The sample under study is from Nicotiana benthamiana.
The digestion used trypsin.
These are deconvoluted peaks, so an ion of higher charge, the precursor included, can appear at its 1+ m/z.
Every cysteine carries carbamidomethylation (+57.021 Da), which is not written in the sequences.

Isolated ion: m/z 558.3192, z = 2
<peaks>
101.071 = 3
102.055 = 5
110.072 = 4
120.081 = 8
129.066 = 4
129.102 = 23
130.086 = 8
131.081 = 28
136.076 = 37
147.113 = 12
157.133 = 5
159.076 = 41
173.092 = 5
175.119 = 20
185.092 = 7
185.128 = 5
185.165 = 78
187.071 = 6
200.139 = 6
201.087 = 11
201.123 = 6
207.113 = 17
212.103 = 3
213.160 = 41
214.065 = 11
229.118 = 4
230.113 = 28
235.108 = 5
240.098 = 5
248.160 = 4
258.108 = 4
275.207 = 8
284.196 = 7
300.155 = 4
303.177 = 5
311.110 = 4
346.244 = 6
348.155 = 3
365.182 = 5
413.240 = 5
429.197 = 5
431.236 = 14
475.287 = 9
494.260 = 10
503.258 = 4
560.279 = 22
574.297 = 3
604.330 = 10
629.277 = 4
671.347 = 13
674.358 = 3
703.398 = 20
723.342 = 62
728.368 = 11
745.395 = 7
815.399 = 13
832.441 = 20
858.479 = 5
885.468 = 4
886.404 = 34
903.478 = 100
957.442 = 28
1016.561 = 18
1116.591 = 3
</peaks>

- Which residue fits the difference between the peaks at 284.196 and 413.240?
  A residue mass of 129.043, that of glutamate (E), matches the observed gap of 129.044.

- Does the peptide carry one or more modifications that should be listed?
  No.

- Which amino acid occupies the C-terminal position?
  Residue: lysine (K).

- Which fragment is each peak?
  imm(E) 102.055
y1-H2O 129.102
y1-NH3 130.086
y1 147.113
a2 185.165
b2 213.160
y2 275.207
b3 284.196
int. AEV 300.155
y3 346.244
b4 413.240
int. AEVE 429.197
y4 475.287
y5 604.330
y6 703.398
y7 832.441
y8-H2O 885.468
y8 903.478
y9 1016.561

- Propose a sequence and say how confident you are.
  #1 VLAEVEEAKK (high, 99%)

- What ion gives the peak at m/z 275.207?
  The signal at m/z 275.207 is annotated y2: the last 2 residues (KK), charge 1+.

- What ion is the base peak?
  Peak at m/z 903.478, assigned y8: the last 8 residues (AEVEEAKK), charge 1+.